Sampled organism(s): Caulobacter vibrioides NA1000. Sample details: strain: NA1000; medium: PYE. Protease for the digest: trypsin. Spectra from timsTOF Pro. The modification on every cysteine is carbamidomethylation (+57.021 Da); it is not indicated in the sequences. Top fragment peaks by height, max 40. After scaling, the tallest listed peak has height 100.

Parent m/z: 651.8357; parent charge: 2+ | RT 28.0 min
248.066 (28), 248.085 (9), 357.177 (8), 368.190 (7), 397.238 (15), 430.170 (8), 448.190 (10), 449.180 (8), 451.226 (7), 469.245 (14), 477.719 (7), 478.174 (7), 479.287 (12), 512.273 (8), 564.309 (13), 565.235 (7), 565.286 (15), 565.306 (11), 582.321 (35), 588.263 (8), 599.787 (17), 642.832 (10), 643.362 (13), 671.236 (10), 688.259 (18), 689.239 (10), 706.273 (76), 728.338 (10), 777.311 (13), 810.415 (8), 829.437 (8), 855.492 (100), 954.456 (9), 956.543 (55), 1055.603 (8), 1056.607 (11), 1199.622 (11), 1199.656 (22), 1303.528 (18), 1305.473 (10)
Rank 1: SCVTPIEAVGAAK
Match confidence: 90%
Competing matches: n/a
Modifications: only the fixed ones
Molecular formula: C55H95N15O19S
Precursor mass error: -6.2 ppm
Bond coverage: 3 of 12
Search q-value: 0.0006
Source protein: Aerobic-type carbon monoxide dehydrogenase, small subunit CoxS (CCNA_00022, A0A0H3C536)
Residues: 58-70
Organism: Caulobacter vibrioides
Residues whose order the peaks leave open: S1-C2, P5-K13
Ion assignments: 855.492 y9, 956.543 y10 +T, 1055.603 y11 +V, 248.066 b2 +SC, 448.190 b4 +VT, 430.170 b4-H2O, 642.832 p-H2O++, 357.177 internal-EAVG, 1056.607 y11 isotope